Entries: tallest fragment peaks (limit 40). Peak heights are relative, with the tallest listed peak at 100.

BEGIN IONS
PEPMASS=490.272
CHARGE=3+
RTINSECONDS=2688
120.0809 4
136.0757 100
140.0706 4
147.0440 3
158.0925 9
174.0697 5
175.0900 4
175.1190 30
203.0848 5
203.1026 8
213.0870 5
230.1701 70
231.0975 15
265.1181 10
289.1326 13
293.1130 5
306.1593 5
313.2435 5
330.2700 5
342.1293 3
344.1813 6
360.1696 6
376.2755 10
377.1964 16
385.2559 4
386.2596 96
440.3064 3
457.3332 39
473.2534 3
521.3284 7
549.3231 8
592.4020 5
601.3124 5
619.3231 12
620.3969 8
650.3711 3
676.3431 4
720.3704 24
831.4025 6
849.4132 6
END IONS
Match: VK[TMT6plex]YETELAMR
Certainty: very high
Chemical formula: C62[13C]4H110N15[15N]O19S
Share of listed intensity explained: 74%
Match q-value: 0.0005
From protein: Keratin, type I cytoskeletal 18 (Krt18, P05784)
Position in protein: 159-168
Species: Mus musculus
Fragment assignments:
- Y immonium, 136.0757
- y1-17, 158.0925
- int(AM-28), 175.0900
- y1, 175.1190
- int(AM), 203.0848
- int(ET-28), 203.1026
- int(ET-18), 213.0870
- tag ion, 230.1701
- int(ET), 231.0975
- int(YE-28), 265.1181
- y2-17, 289.1326
- int(YE), 293.1130
- y2, 306.1593
- int(TEL), 344.1813
- y3-17, 360.1696
- y3, 377.1964
- b2-17, 440.3064
- b2, 457.3332
- y4-17, 473.2534
- int(K[TMT6plex]Y), 521.3284
- a3, 592.4020
- y5-18, 601.3124
- y5, 619.3231
- b3, 620.3969
- int(K[TMT6plex]YE), 650.3711
- y6, 720.3704
- y7-18, 831.4025
- y7, 849.4132

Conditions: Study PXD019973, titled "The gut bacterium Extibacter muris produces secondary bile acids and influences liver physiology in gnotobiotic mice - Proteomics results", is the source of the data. Sample source (organism): Mus musculus. The sample: material: liver. The digesting enzyme was trypsin. The instrument in this experiment was Q Exactive HF.